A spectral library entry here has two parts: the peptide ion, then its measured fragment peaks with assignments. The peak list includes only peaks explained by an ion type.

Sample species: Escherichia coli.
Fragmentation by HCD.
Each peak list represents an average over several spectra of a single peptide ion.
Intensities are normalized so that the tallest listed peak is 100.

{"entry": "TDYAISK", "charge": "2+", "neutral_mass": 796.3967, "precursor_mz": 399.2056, "productMz": [129.102, 130.086, 136.076, 147.113, 189.087, 199.071, 201.124, 216.134, 217.082, 234.145, 329.219, 347.229, 350.134, 362.132, 380.147, 418.266, 435.225, 581.330, 696.356], "i": [38, 21, 70, 39, 42, 5, 8, 19, 24, 100, 3, 28, 35, 4, 5, 31, 4, 18, 9], "annotation": ["y1-H2O", "y1-NH3", "imm Y", "y1", "a2", "b2-H2O", "y4-NH3++", "y2-H2O", "b2", "y2", "y3-H2O", "y3", "DYA internal", "b3-H2O", "b3", "y4", "YAIS internal", "y5", "y6"]}
Conf.: 99%

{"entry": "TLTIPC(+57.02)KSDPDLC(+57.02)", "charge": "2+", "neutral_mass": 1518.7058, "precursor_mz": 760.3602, "productMz": [133.043, 179.048, 187.144, 197.128, 230.096, 258.090, 292.132, 298.176, 316.187, 326.171, 386.186, 411.260, 473.215, 491.190, 504.211, 546.229, 701.326, 816.350, 834.365, 994.393, 1016.502, 1073.441, 1091.448, 1204.539, 1228.586], "i": [9, 43, 81, 6, 2, 13, 16, 100, 48, 8, 15, 16, 3, 2, 21, 15, 4, 3, 6, 3, 5, 4, 72, 5, 4], "annotation": ["imm C(cam)", "y1", "a2", "b2-H2O", "PC(+57.02)-CO internal", "PC(+57.02) internal", "y2", "b3-H2O", "b3", "PDL internal", "PC(+57.02)K internal", "b4-H2O", "PC(+57.02)KS internal", "C(+57.02)KSD internal", "y4", "y9++", "y12-NH3++", "y7-H2O", "y7", "y8", "b9", "y9-H2O", "y9", "y10", "b11"]}
Conf.: 99%